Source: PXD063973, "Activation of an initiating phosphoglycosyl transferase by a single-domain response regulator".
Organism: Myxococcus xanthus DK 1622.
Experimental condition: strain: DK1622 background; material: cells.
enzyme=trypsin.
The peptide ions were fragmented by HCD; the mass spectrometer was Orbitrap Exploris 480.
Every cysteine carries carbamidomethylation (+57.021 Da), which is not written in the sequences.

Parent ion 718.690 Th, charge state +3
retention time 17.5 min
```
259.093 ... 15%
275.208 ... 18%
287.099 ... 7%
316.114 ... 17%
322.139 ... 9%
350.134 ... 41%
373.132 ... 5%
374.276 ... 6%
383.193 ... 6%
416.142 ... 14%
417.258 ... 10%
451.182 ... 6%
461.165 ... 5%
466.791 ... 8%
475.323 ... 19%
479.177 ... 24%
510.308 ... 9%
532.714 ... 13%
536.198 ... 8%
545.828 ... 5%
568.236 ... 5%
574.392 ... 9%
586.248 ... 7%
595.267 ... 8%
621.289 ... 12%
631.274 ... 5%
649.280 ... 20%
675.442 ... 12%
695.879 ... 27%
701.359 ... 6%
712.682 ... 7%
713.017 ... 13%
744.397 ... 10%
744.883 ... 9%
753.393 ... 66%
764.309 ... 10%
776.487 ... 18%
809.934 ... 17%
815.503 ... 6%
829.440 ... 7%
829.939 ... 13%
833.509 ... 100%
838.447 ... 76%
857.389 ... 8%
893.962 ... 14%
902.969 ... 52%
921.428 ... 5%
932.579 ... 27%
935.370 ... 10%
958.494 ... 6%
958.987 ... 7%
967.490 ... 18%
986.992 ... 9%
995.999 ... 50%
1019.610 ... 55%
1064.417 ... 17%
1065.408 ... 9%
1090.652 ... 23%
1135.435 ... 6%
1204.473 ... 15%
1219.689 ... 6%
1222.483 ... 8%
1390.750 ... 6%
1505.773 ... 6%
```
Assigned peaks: internal EE at 259.093, y2+ at 275.208, internal DGN at 287.099, internal GEE at 316.114, a3+ at 322.139, b3+ at 350.134, y3+ at 374.276, internal DGNE at 416.142, y8++ at 417.258, a4+ at 451.182, b4-H2O+ at 461.165, y9++ at 466.791, y4+ at 475.323, b4+ at 479.177, y10++ at 510.308, b5+ at 536.198, y11++ at 545.828, y5+ at 574.392, a6+ at 621.289, b6-H2O+ at 631.274, b6+ at 649.280, y6+ at 675.442, y14++ at 695.879, p-H2O+++ at 712.682, p-NH3+++ at 713.017, y15-NH3++ at 744.883, y15++ at 753.393, b7+ at 764.309, y7+ at 776.487, y16++ at 809.934, y8-H2O+ at 815.503, y17-H2O++ at 829.440, y17-NH3++ at 829.939, y8+ at 833.509, y17++ at 838.447, y18-H2O++ at 893.962, y18++ at 902.969, y9+ at 932.579, b9+ at 935.370, y19++ at 967.490, y20-H2O++ at 986.992, y20++ at 995.999, y10+ at 1019.610, b10+ at 1064.417, y11+ at 1090.652, b12-H2O+ at 1204.473, y12+ at 1219.689, b12+ at 1222.483, y14+ at 1390.750, y15+ at 1505.773
Candidate: YGEEGIDGNEASVGTTVTVKK (very strong, 99%)
Elemental formula: C91H148N24O36; Calculated monoisotopic mass: 2153.0488 Da; Cleavages seen: 18 of 20; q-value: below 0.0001; From protein: Organic solvent ABC transporter (MXAN_3745, Q1D5Z6); Residues: 102-122; Protein's organism: Myxococcus xanthus; Precursor neutral mass: 2153.048 Da; Order not fixed by the main ion series: G8-N9